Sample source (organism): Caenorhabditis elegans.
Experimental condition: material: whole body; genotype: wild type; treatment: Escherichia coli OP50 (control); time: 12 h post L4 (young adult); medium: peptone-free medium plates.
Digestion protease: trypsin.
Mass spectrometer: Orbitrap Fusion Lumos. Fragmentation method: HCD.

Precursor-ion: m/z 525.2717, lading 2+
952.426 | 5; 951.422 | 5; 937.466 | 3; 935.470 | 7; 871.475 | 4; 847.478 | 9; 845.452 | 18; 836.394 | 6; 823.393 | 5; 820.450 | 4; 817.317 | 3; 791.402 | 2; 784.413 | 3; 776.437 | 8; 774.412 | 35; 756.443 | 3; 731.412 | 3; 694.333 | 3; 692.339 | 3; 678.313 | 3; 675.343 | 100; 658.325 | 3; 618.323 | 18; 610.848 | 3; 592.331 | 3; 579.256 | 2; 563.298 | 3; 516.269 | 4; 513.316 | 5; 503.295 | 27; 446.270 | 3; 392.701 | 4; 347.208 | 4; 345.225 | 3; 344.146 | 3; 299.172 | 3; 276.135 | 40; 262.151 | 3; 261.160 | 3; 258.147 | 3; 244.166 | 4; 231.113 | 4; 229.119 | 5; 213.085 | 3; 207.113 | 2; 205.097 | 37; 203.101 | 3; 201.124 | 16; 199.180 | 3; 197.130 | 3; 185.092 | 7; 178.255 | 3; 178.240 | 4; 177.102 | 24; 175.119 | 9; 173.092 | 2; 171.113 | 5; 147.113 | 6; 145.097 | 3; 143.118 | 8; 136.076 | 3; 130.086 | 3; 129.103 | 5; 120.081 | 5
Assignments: 175.12 = y1 +R | 262.15 = y2 +S | 446.27 = y4 +AL | 503.30 = y5 +G | 618.32 = y6 +N[+0.9840] | 675.34 = y7 +G | 774.41 = y8 +V | 845.45 = y9 +A | 205.10 = b2 +GF | 276.14 = b3 +A | 177.10 = a2 | 516.27 = p-H2O^2+ | 143.12 = internal AV-CO | 171.11 = internal AV | 201.12 = internal LS | 120.08 = F immonium
Candidates, best first:
  GFAVGN[+0.9840]GALSR (prob. 99%)
Modified residues: deamidation on N6 | Elemental formula: C45H72N14O15 | Organism: Caenorhabditis elegans | Precursor neutral mass: 1048.529 Da